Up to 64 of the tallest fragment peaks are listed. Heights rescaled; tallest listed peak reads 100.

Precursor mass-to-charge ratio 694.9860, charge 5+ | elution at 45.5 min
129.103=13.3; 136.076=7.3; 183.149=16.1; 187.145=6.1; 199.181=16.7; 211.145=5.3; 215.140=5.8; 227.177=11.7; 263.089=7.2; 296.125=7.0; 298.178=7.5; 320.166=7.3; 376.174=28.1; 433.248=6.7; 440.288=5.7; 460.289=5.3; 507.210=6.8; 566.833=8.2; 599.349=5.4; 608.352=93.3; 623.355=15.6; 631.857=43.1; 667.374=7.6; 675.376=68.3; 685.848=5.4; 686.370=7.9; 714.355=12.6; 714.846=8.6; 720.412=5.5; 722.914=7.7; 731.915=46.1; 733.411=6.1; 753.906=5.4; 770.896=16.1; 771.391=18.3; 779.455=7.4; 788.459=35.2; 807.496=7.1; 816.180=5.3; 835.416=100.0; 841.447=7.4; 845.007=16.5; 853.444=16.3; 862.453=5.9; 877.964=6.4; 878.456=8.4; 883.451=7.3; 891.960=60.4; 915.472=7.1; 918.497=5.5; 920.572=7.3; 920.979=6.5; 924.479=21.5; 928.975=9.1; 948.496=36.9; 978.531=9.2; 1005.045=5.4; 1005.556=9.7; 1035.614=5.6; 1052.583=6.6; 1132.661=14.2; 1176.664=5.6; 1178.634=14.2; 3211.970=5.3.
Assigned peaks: y4 at 460.29, y5 +Y at 623.36, y7 +TE at 853.44, y8 +A at 924.48, y9 +K at 1052.58, y11++ +PL at 631.86, y12++ +S at 675.38, y13++ +L at 731.92, y14++ +I at 788.46, y15++ +L at 845.01, b12++ at 685.85, b13++ +G at 714.36, b14++ +L at 770.90, b15++ +E at 835.42, b16++ +I at 891.96, b17++ +L at 948.50, b18++ +I at 1005.05, y13-H2O++ at 722.91, y14-H2O++ at 779.46, b2-NH3 at 211.15, b16-NH3++ at 883.45, int(TL-CO) at 187.15, int(IL-CO) at 199.18, int(TL) at 215.14, int(IL) at 227.18, int(LSP) at 298.18, Y immonium at 136.08, b14++ isotope at 771.39
Possible sequences:
#1 KVNTYLPNHDTSGLEILILSPLKATEYTLAR (fairly confident)
Modifications: none
Monoisotopic mass: 3469.8821 Da
Precursor mass error: +3.3 ppm
Cleavages seen: 14 of 30
Source protein: Isocitrate dehydrogenase [NADP] (Celly_0015, F0RFA8)
Protein positions: 497-527
Neutral mass: 3469.894 Da
Residues whose order the peaks leave open: K1-S12, P21-L22, T25-E26, T28-R31

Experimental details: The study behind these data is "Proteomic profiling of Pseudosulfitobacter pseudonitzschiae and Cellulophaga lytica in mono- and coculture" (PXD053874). Organisms in this study: Cellulophaga lytica and Pseudosulfitobacter pseudonitzschiae. Recorded for this sample: material: cells from agar colonies; medium: RMAR agar (1.2% agar). The digesting enzyme was trypsin. Setup: Orbitrap Exploris 480, HCD.